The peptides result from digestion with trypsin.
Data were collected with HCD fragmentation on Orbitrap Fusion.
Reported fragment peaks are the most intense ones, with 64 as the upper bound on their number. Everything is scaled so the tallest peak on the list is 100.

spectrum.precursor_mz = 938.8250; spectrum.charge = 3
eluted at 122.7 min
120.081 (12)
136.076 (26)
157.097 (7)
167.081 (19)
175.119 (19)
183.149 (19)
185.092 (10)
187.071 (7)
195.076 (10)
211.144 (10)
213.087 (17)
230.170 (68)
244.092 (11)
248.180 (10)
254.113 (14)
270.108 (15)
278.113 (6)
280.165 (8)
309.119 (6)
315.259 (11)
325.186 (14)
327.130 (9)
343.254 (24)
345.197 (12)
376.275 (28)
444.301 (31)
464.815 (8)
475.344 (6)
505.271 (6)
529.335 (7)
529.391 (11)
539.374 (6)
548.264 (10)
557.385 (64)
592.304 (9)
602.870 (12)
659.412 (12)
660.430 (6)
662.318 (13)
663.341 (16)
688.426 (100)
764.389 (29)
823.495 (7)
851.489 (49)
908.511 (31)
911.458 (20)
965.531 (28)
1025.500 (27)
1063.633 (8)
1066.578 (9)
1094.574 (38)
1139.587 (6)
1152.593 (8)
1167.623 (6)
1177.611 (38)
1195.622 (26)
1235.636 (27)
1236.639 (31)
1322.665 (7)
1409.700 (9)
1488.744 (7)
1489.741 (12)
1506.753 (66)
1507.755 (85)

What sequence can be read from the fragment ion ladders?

The precursor, m/z 938.8250 with charge state 3+, has neutral mass 2813.453 Da.

Starting from water plus a proton (19.018), the y series reads from the C-terminus:
y1 175.119: +156.101 = R
y? 505.271: +330.152 = a stretch that the mass alone does not identify
y? 592.304: +87.033 = S
y? 663.341: +71.037 = A
y? 764.389: +101.048 = T
y? 911.458: +147.069 = F
y? 1025.500: +114.042 = N
y? 1235.636: +210.136 = a gap that may be L/I + P (this step gives no order)
y? 1322.665: +87.029 = S
y? 1409.700: +87.035 = S
y? 1506.753: +97.053 = P
Last y ion to whole peptide (MH+): 1307.71 = a stretch that the mass alone does not identify

Stepping through the b ions from the N-terminus, beginning from a proton (1.007):
b1 343.254: +342.247 = L/I with the terminal +229.16
b2 444.301: +101.047 = T
b3 557.385: +113.084 = L/I
b4 688.426: +131.041 = M
b5 851.489: +163.063 = Y
b6 908.511: +57.022 = G
b7 965.531: +57.020 = G
b8 1094.574: +129.043 = E
b9 1195.622: +101.048 = T

b 1195.622 plus y 1506.753 differs from the neutral mass plus two protons by 113.09 = L/I

That gives [+229.1629]-LTLMYGGETLPSS[gap 210.136]NFTAS[gap 330.152]R; these steps do not settle the rest. Leu and Ile weigh the same, so both are written L.

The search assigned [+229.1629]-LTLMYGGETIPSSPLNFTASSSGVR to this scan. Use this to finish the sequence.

PL accounts for the 210.136 gap (calc. 210.137).
SSGV accounts for the 330.152 gap (calc. 330.154).
Whole peptide: calculated 2813.447 Da, measured 2813.453.

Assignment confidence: 99%
Peak labels: 120.081 is imm. F; 136.076 is imm. Y; 157.097 is int(GV); 167.081 is int(PS-18); 175.119 is y1; 183.149 is int(IP-28); 185.092 is int(PS); 187.071 is int(GE); 211.144 is int(IP); 230.170 is cleaved tag; 244.092 is int(GGE); 278.113 is int(YGG); 315.259 is a1; 325.186 is int(PLN); 343.254 is b1; 444.301 is b2; 505.271 is y5; 529.391 is a3; 539.374 is b3-18; 557.385 is b3; 592.304 is y6; 660.430 is a4; 663.341 is y7; 688.426 is b4; 764.389 is y8; 823.495 is a5; 851.489 is b5; 908.511 is b6; 911.458 is y9; 965.531 is b7; 1025.500 is y10; 1066.578 is a8; 1094.574 is b8; 1167.623 is a9; 1177.611 is b9-18; 1195.622 is b9; 1235.636 is y12; 1236.639 is y12 iso1; 1322.665 is y13; 1409.700 is y14; 1488.744 is y15-18; 1489.741 is y15-18 iso1; 1506.753 is y15; 1507.755 is y15 iso1